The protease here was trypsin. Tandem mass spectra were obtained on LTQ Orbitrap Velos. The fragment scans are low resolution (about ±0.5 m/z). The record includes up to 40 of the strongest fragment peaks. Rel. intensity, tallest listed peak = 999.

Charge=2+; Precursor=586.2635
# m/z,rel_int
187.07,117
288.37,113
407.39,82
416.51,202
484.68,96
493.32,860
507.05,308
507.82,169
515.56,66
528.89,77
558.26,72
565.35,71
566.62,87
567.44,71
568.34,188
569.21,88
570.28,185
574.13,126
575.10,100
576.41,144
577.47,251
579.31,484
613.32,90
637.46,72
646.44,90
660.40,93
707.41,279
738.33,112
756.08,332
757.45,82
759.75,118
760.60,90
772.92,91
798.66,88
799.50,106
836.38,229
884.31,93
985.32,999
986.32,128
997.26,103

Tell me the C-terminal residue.
Arginine (R).

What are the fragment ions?
288.37 -> y2 +LR, 579.31 -> y4 +YQ, 707.41 -> y5 +Q, 836.38 -> y6 +E, 985.32 -> y7 +C(mmts), 493.32 -> y7^2, 187.07 -> b2 +SV, 756.08 -> b6, 884.31 -> b7 +Q, 997.26 -> b8 +L, 738.33 -> b6-H2O, 565.35 -> a5, 577.47 -> prec-H2O^2, 986.32 -> y7 M+1

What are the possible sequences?
SVC(mmts)EQYQLR, confident, 99%

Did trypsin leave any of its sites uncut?
None were missed.

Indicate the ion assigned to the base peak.
At m/z 985.32: y7, corresponding to the last 7 residues (CEQYQLR), charge 1+.

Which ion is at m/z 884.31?
m/z 884.31 = b7; the first 7 residues (SVCEQYQ), charge 1+.

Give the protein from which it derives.
Alpha-taxilin (BEMITA_LOCUS9679, A0A9P0C5W7), residues 279 to 287.